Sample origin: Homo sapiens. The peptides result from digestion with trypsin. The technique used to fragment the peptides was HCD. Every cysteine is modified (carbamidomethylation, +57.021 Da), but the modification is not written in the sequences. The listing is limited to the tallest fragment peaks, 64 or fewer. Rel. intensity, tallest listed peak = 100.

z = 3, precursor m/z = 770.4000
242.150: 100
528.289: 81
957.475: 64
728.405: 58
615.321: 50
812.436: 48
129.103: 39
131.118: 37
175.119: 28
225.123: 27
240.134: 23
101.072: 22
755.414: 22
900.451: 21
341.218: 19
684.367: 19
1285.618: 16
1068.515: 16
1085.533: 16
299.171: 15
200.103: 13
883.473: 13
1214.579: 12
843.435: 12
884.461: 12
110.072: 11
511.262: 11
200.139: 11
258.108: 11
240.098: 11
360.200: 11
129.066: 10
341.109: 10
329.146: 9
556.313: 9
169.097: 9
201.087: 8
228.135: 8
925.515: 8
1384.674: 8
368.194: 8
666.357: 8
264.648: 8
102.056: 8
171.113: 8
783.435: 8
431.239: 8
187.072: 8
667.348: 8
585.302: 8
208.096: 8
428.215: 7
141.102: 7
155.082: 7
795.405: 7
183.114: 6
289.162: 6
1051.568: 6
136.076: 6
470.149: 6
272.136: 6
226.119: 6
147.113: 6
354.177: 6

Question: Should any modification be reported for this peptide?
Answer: No.

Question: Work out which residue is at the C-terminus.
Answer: Arginine, R.

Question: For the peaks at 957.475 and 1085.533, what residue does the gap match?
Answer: A residue mass of 128.059, that of glutamine (Q), matches the observed gap of 128.058.

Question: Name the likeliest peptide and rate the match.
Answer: IQVAQEKQVAEQGGDLSPAANR
Confidence in the match: 99%
Next best: -

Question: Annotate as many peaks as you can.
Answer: 101.072 (Q immonium) | 102.056 (E immonium) | 141.102 (int PA-CO) | 169.097 (int PA) | 171.113 (int VA) | 175.119 (y1) | 200.103 (int AQ) | 200.139 (int QV-CO) | 201.087 (int AE) | 225.123 (b2-NH3) | 228.135 (int QV) | 240.098 (int QE-H2O) | 240.134 (int PAA) | 242.150 (b2) | 258.108 (int QE) | 264.648 (y5 2+) | 272.136 (y2-NH3) | 289.162 (y2) | 299.171 (int QVA) | 329.146 (int AQE) | 341.218 (b3) | 354.177 (int PAAN) | 360.200 (y3) | 428.215 (int VAQE) | 431.239 (y4) | 511.262 (y5-NH3) | 528.289 (y5) | 615.321 (y6) | 728.405 (y7) | 843.435 (y8) | 900.451 (y9) | 925.515 (b8) | 957.475 (y10) | 1068.515 (y11-NH3) | 1085.533 (y11) | 1214.579 (y12) | 1285.618 (y13) | 1384.674 (y14)

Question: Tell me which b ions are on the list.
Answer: b2, b3 and b8.

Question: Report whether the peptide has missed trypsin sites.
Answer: No cut occurred after K7, so the count is 1.

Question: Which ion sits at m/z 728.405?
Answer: Peak m/z 728.405 -> y7: the last 7 residues (LSPAANR), charge 1+.